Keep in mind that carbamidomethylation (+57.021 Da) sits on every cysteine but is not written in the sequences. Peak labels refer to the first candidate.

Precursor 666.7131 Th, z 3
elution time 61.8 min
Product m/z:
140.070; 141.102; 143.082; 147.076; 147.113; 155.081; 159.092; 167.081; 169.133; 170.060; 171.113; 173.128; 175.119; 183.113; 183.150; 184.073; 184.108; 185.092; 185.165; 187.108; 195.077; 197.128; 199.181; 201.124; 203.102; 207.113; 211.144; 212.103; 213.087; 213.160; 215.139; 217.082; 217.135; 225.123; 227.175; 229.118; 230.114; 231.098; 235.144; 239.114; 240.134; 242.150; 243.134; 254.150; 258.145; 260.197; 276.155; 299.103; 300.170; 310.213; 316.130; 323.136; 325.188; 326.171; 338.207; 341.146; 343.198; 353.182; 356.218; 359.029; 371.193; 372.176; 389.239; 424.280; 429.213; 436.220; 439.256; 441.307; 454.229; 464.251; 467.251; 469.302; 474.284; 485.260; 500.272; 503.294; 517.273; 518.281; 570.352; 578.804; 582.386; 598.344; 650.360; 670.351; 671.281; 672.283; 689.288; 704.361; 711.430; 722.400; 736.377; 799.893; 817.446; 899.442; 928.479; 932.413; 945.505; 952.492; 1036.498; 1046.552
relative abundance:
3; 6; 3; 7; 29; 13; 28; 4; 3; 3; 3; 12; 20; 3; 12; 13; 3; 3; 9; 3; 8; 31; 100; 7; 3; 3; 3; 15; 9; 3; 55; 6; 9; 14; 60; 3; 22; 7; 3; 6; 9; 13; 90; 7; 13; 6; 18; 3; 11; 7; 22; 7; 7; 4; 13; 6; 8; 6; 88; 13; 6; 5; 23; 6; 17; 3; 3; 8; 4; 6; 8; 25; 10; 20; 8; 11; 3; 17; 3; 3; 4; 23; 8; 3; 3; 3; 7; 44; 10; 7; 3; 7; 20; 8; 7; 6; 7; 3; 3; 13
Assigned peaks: 147.113 [y1 +K], 276.155 [y2 +E], 389.239 [y3 +L], 518.281 [y4 +E], 704.361 [y5 +W], 817.446 [y6 +I], 945.505 [y7 +Q], 1046.552 [y8 +T], 227.175 [b2 +IL], 356.218 [b3 +E], 469.302 [b4 +I], 582.386 [b5 +I], 711.430 [b6 +E], 258.145 [y2-18], 500.272 [y4-18], 928.479 [y7-17], 464.251 [y7-18(2+)], 578.804 [y9-18(2+)], 338.207 [b3-18], 199.181 [a2], 441.307 [a4], 212.103 [int. QT-18], 215.139 [int. LE-28], 225.123 [int. LE-18], 230.114 [int. QT], 242.150 [int. LQ], 243.134 [int. LE], 300.170 [int. IW], 316.130 [int. WE], 325.188 [int. LQT-18], 343.198 [int. LQT], 353.182 [int. ELQ-18], 371.193 [int. ELQ], 372.176 [int. ELE], 429.213 [int. IWE], 485.260 [int. EIIE], 159.092 [imm. W]
Potential peptides:
- ILEIIELQTQIWELEK (confidence 99%)
Mods: none
Formula: C93H152N20O28
Calculated monoisotopic mass: 1997.1085 Da
Cleavages seen: 13 of 15
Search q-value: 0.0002
Observed mass: 1997.117 Da

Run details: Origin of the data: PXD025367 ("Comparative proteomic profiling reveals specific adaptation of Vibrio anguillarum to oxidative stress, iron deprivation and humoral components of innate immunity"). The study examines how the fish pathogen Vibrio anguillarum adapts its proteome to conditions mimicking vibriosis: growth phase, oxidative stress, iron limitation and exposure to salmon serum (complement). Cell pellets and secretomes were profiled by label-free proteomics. Experimental condition: organism: Vibrio anguillarum. Digested with trypsin. Spectra from Q Exactive, fragmentation method HCD.